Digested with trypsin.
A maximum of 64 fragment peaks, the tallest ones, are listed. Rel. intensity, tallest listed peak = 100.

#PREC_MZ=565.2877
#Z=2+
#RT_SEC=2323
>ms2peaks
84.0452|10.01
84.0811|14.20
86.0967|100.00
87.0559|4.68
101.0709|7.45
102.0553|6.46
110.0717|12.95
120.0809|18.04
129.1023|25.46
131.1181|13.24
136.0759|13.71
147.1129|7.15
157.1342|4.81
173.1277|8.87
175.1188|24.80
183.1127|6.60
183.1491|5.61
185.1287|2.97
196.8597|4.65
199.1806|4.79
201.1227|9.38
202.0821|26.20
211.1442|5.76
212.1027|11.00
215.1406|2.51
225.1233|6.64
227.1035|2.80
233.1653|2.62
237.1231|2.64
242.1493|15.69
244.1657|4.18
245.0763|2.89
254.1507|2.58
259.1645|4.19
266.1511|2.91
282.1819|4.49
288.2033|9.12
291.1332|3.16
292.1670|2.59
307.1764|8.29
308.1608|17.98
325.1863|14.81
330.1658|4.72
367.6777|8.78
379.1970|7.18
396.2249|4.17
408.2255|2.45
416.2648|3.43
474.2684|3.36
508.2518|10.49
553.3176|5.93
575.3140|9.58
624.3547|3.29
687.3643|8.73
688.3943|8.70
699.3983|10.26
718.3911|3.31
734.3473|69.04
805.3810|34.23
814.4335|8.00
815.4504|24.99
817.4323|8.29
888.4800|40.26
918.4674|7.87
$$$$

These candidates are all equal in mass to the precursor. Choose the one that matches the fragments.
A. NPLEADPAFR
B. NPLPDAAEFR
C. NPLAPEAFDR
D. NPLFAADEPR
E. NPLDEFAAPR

C, peptide NPLAPEAFDR. The number of matched b and y ions is 5 for A, 5 for B, 9 for C, 5 for D and 5 for E.

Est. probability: 99%
Matched peaks: 86.0967 (L/I immonium); 734.3473 (y6); 805.3810 (y7); 175.1188 (y1); 120.0809 (F immonium); 308.1608 (b3-NH3); 325.1863 (b3); 212.1027 (b2); 508.2518 (y4); 84.0452 (E-H2O immonium); 367.6777 (y6++); 307.1764 (b3-H2O); 918.4674 (y8); 379.1970 (b4-NH3); 102.0553 (E immonium); 211.1442 (int(PL)); 183.1491 (int(PL-CO)); 157.1342 (int(LA-CO)); 87.0559 (a1); 282.1819 (int(PLA)); 396.2249 (b4); 185.1287 (int(LA)); 227.1035 (int(PE))